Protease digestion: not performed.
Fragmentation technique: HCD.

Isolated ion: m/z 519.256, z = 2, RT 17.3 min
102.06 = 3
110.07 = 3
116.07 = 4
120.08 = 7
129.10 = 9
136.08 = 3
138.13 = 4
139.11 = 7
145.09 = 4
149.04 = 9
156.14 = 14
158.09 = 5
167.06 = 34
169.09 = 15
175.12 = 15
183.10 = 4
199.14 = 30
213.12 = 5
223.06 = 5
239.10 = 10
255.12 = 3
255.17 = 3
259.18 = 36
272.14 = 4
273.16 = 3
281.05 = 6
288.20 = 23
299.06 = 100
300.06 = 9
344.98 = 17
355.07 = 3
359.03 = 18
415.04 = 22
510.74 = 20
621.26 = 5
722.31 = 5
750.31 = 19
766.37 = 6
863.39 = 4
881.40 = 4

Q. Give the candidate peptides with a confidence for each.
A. RDYGEELR [very strong]

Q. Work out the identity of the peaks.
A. imm. E = 102.06 | imm. Y = 136.08 | y1-NH3 = 158.09 | y1 = 175.12 | b2 = 272.14 | y2 = 288.20 | precursor-NH3^2 = 510.74 | b5 = 621.26 | a6 = 722.31 | b6 = 750.31 | y6 = 766.37 | b7 = 863.39 | y7 = 881.40

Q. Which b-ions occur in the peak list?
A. b2, b5, b6 and b7.

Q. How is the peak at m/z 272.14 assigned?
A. The peak at m/z 272.14 is b2: the first 2 residues (RD), charge 1+.

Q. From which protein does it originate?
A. Synaptotagmin-11 (Syt11, Q9R0N3), residues 125 to 132.